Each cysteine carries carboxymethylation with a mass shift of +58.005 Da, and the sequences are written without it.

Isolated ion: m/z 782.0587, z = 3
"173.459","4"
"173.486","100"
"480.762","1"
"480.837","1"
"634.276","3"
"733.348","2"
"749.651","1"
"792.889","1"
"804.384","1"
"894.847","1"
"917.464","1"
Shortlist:
  NFSAIINPPQACILAVGASEDR, 60%
  anything else, 40%
Observed mass: 2343.154 Da
Labelled peaks: 634.276 -> y6; 733.348 -> y7; 792.889 -> y15^2+; 804.384 -> y8; 917.464 -> y9

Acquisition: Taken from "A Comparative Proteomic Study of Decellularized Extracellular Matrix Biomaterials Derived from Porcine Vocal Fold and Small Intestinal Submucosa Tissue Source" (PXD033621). The sample was prepared from Sus scrofa. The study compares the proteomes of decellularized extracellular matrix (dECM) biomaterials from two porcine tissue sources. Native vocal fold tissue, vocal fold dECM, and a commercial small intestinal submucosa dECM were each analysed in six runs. The sample: material: vocal fold; treatment: native (not decellularized). Enzymatic digestion was performed using trypsin. Instrument for these spectra: Orbitrap Fusion.